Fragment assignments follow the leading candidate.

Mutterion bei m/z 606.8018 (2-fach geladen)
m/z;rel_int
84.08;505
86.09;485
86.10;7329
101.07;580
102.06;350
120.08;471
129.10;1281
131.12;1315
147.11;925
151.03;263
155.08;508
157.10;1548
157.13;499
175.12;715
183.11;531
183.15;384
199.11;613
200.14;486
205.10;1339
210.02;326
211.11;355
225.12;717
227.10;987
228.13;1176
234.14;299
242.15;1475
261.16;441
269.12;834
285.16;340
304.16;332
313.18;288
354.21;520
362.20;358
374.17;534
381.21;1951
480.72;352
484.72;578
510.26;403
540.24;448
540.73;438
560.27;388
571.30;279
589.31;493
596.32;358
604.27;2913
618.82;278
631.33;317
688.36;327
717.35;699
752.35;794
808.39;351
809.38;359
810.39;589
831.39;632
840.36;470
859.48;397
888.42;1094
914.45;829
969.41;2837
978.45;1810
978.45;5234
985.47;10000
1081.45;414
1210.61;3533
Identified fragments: y9 985.47; imm(L/I) 86.10; y5 604.27; b2 228.13; y8 888.42; internal NPG 269.12; y1 175.12; y6 717.35; y7 831.39; y9-NH3²⁺ 484.72; a2 200.14; b2-NH3 211.11; imm(E) 102.06; y2 304.16
Sequences that fit:
1. INPGNIGNEER (almost certain)
Elemental formula: C49H81N17O19
Precursor mass error: -0.3 ppm
Backbone bonds with an ion: 7 of 10
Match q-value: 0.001
Neutral mass: 1211.589 Da
Residues the ladder does not order: I1-N2, G7-E9

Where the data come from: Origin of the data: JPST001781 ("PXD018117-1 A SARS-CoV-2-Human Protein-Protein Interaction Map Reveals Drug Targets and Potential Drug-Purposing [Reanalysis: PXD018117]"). Proteolysis: trypsin. Mass spectrometer: Q Exactive Plus.